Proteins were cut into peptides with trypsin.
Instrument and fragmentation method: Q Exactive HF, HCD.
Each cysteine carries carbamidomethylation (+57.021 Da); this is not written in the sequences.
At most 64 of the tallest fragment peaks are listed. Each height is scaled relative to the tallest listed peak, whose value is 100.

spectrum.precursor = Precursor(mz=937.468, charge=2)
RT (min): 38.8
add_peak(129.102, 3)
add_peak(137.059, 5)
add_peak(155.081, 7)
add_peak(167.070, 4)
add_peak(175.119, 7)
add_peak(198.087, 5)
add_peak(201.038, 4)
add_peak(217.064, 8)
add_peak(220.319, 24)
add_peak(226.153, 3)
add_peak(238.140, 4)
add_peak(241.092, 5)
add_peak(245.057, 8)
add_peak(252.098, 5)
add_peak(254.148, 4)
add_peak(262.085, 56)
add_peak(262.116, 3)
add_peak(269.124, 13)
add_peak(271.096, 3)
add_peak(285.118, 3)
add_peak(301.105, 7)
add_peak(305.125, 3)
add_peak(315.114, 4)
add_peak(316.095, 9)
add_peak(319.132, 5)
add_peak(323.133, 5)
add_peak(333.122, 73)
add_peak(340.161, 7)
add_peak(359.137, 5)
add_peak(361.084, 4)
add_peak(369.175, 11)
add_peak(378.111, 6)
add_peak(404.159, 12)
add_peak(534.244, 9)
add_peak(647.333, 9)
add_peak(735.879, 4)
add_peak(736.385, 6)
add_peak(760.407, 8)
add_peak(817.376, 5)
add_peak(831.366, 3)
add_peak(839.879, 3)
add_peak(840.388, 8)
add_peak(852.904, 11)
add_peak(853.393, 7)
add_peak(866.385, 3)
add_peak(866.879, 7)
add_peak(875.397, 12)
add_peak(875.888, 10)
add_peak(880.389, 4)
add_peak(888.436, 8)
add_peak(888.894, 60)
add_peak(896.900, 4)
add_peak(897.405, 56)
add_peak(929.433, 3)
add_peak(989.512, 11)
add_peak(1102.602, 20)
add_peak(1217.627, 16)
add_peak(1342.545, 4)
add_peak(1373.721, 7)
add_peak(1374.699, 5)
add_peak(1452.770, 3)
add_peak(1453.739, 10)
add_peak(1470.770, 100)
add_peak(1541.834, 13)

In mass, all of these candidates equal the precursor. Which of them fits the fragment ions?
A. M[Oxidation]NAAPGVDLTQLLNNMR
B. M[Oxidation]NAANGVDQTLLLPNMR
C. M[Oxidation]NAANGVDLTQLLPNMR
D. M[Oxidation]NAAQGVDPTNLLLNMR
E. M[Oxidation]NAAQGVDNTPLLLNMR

A = M[Oxidation]NAAPGVDLTQLLNNMR. The matched b and y ions number 12 for A, 7 for B, 7 for C, 7 for D and 7 for E.

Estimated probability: 99%
Ion assignments:
y1: 175.119
y4: 534.244
y5: 647.333
y6: 760.407
y8: 989.512
y9: 1102.602
y10: 1217.627
y12: 1373.721
y13: 1470.770
b2: 262.085
b3: 333.122
b4: 404.159
y13-H2O: 1452.770
y13-NH3: 1453.739
b2-CH4SO: 198.087
b2-NH3: 245.057
b3-CH4SO: 269.124
b3-H2O: 315.114
b3-NH3: 316.095
b4-CH4SO: 340.161
a3: 305.125
internal PG: 155.081
internal PGV: 254.148
internal PGVD: 369.175